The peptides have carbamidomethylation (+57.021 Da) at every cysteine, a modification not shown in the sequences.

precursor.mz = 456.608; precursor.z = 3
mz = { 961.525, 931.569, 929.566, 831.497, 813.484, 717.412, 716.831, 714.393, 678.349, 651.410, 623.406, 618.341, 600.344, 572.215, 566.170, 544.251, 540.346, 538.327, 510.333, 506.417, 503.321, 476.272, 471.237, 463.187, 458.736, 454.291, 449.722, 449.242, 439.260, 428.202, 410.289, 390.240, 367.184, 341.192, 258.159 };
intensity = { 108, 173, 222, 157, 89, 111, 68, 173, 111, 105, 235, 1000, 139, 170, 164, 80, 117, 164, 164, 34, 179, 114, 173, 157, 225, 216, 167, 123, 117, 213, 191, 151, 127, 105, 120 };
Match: LPEVVLVDLKDK - 0.99
Modified residues: none; Molecular formula: C63H110N14O19; Calculated mass: 1366.8072 Da; Explained intensity: 41%; Taxon: Flavobacterium johnsoniae; Order taken from the database: L1-V4, K10-K12
Identified fragments: y3 390.24, b4 439.26, y4 503.32, a5 510.33, b5 538.33, y5-H2O 600.34, y5 618.34, b6 651.41, y6 717.41, y7-NH3 813.48, y8 929.57

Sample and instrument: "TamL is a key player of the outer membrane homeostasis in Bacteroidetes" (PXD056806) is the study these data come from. This one is from Flavobacterium johnsoniae. Sample details: medium: CYE medium. Cleavage enzyme: trypsin. The mass spectrometer used for acquisition was timsTOF Pro.